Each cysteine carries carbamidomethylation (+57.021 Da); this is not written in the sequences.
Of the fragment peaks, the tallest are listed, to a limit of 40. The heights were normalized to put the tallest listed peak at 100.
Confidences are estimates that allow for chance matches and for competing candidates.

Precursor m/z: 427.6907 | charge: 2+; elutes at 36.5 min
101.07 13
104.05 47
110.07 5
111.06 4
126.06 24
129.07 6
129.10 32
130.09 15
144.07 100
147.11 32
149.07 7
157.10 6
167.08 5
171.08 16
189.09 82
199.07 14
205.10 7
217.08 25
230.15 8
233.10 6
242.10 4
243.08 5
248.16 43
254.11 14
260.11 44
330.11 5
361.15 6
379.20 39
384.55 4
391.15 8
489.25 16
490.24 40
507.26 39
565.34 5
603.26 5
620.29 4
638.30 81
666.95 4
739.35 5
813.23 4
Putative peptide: DTMQMTK
Estimated confidence: confident
Theoretical neutral mass: 853.3674 Da
Mass error: -0.6 ppm
Matched intensity: 73%
Protein match: LINE-1 type transposase domain-containing protein 1 (L1TD1, Q5T7N2)
Residues: 676-682
Residues whose order the peaks leave open: none
Fragment assignments:
147.11: y1
248.16: y2
379.20: y3
507.26: y4
638.30: y5
739.35: y6
217.08: b2
129.10: y1-H2O
130.09: y1-NH3
230.15: y2-H2O
489.25: y4-H2O
490.24: y4-NH3
620.29: y5-H2O
199.07: b2-H2O
330.11: b3-H2O
189.09: a2
205.10: TM-CO internal
233.10: TM internal
260.11: MQ internal
391.15: MQM internal
101.07: Imm-Q
104.05: Imm-M

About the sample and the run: Taxonomy: Homo sapiens. Sample details: material: cultured cells; method: SILAC triplex (light, medium, heavy), Q Exactive HCD DDA; mixed cell types: embryonic stem cells, embryonic stem cell-derived MSC, bone marrow-derived MSC; extract: nuclear protein fraction; fraction: 4. Digestion protease: trypsin. Dissociation method: HCD.